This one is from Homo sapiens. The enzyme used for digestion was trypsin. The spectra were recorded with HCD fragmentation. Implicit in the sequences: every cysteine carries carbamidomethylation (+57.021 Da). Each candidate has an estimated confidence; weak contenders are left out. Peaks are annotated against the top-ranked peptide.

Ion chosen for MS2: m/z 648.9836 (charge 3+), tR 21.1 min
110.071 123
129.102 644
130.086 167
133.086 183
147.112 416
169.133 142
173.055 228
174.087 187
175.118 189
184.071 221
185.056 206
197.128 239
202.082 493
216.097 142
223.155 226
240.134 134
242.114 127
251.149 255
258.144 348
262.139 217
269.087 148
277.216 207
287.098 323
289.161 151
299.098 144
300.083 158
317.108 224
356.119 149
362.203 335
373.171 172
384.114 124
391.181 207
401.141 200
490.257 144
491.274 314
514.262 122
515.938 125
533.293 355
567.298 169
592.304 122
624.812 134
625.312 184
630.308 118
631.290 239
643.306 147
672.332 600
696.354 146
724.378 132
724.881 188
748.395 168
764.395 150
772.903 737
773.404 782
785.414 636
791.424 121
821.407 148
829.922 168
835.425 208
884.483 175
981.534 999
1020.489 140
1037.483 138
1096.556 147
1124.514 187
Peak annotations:
147.112 y1 +K
362.203 y3 +SQ
490.257 y4 +Q
791.424 y7 +STL
567.298 y10²⁺ +RDA
624.812 y11²⁺ +N[+0.9840]
724.378 y13²⁺ +AK
772.903 y14²⁺ +P
829.922 y15²⁺ +N
173.055 b2 +DG
287.098 b3 +N
401.141 b4 +N
129.102 y1-H2O
130.086 y1-NH3
258.144 y2-NH3
764.395 y14-NH3²⁺
821.407 y15-NH3²⁺
269.087 b3-H2O
384.114 b4-NH3
643.306 prec-NH3³⁺
625.312 y11²⁺ isotope
724.881 y13²⁺ isotope
773.404 y14²⁺ isotope
Candidate: DGNNPAKN[+0.9840]RDASTLQSQK (99%)
Modifications: deamidation on N8
Elemental formula: C77H129N27O32
Monoisotopic mass: 1943.9297 Da
Mass error: -0.4 ppm
Share of listed intensity explained: 39%
Source protein: High mobility group nucleosome-binding domain-containing protein 4 (HMGN4, O00479)
Location: 65-82
Precursor neutral mass: 1943.929 Da